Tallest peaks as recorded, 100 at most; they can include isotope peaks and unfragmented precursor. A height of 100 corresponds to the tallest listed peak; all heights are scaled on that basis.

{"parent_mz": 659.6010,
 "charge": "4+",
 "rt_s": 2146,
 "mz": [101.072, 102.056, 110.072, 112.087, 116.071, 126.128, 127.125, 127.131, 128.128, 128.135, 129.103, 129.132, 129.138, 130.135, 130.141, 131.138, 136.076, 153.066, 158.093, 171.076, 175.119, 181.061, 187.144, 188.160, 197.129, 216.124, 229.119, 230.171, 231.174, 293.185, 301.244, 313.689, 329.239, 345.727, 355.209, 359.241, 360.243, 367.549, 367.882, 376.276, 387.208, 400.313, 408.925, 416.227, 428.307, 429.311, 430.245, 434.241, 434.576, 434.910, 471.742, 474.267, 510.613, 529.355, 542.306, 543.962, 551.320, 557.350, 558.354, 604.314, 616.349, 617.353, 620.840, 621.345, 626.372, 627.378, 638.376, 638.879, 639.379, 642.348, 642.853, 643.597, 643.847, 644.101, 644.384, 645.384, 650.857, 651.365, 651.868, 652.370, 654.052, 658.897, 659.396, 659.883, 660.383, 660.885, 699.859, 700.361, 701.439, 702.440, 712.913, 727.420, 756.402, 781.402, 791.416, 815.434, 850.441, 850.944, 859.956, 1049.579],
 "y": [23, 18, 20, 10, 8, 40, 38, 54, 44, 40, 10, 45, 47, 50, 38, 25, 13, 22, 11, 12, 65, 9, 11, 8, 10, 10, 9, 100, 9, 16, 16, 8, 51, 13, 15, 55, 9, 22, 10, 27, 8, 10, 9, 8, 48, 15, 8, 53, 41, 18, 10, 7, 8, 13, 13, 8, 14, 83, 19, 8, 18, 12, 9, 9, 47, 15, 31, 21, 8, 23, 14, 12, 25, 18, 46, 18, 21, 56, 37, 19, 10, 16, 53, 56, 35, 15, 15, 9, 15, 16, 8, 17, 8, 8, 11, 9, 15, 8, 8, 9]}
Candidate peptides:
* (tmt)-VVESM(ox)QSTLDAEIRSRNDAIR, uncertain, 50%
* (tmt)-VVESM(ox)QSTLDAEIRSRNDALR, uncertain, 50%
Fragment assignments under the best match:
175.119: y1
359.241: y3
474.267: y4
416.227: y7 2+
367.549: y9 3+
650.857: y11 2+
434.241: y11 3+
815.434: y14 2+
543.962: y14 3+
329.239: b1
428.307: b2
557.350: b3
644.384: b4
791.416: b5
158.093: y1-NH3
542.306: y9-NH3 2+
642.348: y11-NH3 2+
699.859: y12-NH3 2+
756.402: y13-NH3 2+
850.441: y15-NH3 2+
626.372: b4-H2O
727.420: b5-CH4SO
301.244: a1
400.313: a2
529.355: a3
643.597: precursor-CH4SO 4+
229.119: internal-VE
101.072: imm(Q)
102.056: imm(E)
112.087: imm(R-NH3)
230.171: tag ion
126.128: reporter
127.125: reporter
127.131: reporter
128.128: reporter
128.135: reporter
129.132: reporter
129.138: reporter
130.135: reporter
130.141: reporter
131.138: reporter
231.174: tag ion isotope
360.243: y3 isotope
367.882: y9 3+ isotope
429.311: b2 isotope
434.576: y11 3+ isotope
434.910: y11 3+ 2nd isotope
558.354: b3 isotope
627.378: b4-H2O isotope
642.853: y11-NH3 2+ isotope
643.847: precursor-CH4SO 4+ isotope
644.101: precursor-CH4SO 4+ 2nd isotope
645.384: b4 isotope
700.361: y12-NH3 2+ isotope
850.944: y15-NH3 2+ isotope

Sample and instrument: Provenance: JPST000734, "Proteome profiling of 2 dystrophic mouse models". Sampled organism(s): Mus musculus. Sample details: strain: C57BL/6 background; material: tibialis anterior muscle; health: mixed: healthy and Duchenne muscular dystrophy models; time: 16 weeks of age; multiplexed genotypes: wild type, mdx, mdx52 (3 mice each); fraction: IEF fraction 64. The protease used was trypsin. Spectra from Q Exactive, fragmentation method HCD.